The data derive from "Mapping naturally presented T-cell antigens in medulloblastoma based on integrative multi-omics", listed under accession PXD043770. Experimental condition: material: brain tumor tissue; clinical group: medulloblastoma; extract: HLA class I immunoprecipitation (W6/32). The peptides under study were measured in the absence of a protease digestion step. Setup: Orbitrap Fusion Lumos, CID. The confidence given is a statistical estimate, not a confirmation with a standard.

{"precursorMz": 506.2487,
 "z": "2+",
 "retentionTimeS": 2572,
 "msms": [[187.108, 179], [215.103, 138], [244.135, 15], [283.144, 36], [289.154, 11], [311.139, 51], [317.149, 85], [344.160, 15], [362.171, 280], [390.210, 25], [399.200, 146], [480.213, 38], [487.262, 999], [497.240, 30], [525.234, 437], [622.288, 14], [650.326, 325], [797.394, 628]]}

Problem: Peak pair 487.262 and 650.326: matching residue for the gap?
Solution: The gap equals 163.064 and corresponds to tyrosine (Y), which has a residue mass of 163.063.

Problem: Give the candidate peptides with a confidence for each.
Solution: DVFYPGTGR, near certain, 99%

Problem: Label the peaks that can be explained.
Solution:
  187.108 a2+
  215.103 b2+
  244.135 y5++
  283.144 int FY-CO
  311.139 int FY
  317.149 y6-NH3++
  344.160 b3-H2O+
  362.171 b3+
  390.210 y4+
  399.200 y7++
  487.262 y5+
  497.240 p-H2O++
  525.234 b4+
  622.288 b5+
  650.326 y6+
  797.394 y7+